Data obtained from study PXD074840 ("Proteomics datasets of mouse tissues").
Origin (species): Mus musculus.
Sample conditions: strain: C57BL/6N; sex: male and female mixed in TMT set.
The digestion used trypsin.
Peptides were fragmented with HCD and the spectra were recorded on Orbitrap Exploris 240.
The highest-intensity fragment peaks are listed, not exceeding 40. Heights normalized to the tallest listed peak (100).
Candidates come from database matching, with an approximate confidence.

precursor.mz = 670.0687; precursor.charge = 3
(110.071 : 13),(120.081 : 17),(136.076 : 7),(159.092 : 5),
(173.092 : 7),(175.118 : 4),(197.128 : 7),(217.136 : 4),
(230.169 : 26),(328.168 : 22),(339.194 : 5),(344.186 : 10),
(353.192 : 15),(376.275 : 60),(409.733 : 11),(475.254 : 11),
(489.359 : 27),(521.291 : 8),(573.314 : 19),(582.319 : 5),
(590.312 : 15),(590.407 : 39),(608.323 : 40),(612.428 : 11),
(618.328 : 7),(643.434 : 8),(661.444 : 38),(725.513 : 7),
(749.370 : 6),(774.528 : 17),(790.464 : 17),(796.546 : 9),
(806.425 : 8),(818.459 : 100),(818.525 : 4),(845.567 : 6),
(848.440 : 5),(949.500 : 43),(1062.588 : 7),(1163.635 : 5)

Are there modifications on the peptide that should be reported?
Yes. What should be reported: a TMT 6/10/11-plex tag on the N-terminus and a TMT 6/10/11-plex tag on K15.

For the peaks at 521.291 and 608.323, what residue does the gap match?
Observed difference: 87.032. Matching residue: serine (S). Residue mass: 87.032.

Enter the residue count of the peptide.
Residue count: 15.

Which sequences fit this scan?
1) [TMT6plex]-AGYSPIMLTALATLK[TMT6plex], very strong

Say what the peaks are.
immonium Y	136.08
internal-TA	173.09
tag ion	230.17
y1	376.28
y2	489.36
b3	521.29
b4-H2O	590.31
y3	590.41
b4	608.32
y4-H2O	643.43
y4	661.44
y5	774.53
a6	790.46
b6	818.46
y6	845.57
b7	949.50
b8	1062.59
b9	1163.64

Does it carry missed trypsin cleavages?
There are none.

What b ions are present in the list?
b3, b4, b6, b7, b8 and b9.

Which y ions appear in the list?
y1, y2, y3, y4, y5 and y6.

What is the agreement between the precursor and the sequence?
Theoretical m/z 670.0687; mass error -0.1 ppm.